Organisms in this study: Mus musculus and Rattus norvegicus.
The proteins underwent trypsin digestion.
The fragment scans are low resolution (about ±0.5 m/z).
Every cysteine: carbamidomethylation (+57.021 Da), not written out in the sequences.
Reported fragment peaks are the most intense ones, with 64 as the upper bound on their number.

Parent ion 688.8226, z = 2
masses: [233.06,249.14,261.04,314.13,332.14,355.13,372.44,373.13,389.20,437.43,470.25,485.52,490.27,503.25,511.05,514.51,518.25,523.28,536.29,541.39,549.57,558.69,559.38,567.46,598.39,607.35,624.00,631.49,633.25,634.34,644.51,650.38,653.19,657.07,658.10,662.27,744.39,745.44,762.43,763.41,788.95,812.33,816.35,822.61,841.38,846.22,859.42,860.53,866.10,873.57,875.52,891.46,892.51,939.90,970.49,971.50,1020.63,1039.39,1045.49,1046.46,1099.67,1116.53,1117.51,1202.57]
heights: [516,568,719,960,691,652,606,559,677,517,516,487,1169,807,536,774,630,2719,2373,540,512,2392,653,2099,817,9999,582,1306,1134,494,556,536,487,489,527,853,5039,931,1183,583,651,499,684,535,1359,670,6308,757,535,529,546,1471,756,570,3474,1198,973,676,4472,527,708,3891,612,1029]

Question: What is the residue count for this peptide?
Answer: Residues: 11.

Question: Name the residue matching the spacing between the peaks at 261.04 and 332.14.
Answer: The interval measures 71.10 and matches alanine (A), residue mass 71.04.

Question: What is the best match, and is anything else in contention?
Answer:
* YPAWDAHFVDR: confident, 99%

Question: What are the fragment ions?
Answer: 607.35 -> y10 2+; 859.42 -> y7; 744.39 -> y6; 1045.49 -> y8; 1116.53 -> y9; 970.49 -> b8-H2O; 523.28 -> y8 2+; 558.69 -> y9 2+; 536.29 -> y4; 841.38 -> b7; 971.50 -> b8-H2O 13C; 490.27 -> a4; 633.25 -> b5; 1202.57 -> b10; 314.13 -> b3-H2O; 745.44 -> y6 13C; 598.39 -> y10-H2O 2+; 860.53 -> y7 13C; 261.04 -> b2; 332.14 -> b3; 389.20 -> y3; 1117.51 -> y9 13C; 1046.46 -> y8 13C; 233.06 -> a2; 634.34 -> b5 13C

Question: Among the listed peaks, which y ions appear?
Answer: y3, y4, y6, y7, y8, y9 and y10.

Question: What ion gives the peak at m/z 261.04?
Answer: m/z 261.04 = b2; the first 2 residues (YP), charge 1+.

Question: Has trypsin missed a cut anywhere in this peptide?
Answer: Missed sites: 0.

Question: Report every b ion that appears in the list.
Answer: b2, b3, b5, b7 and b10.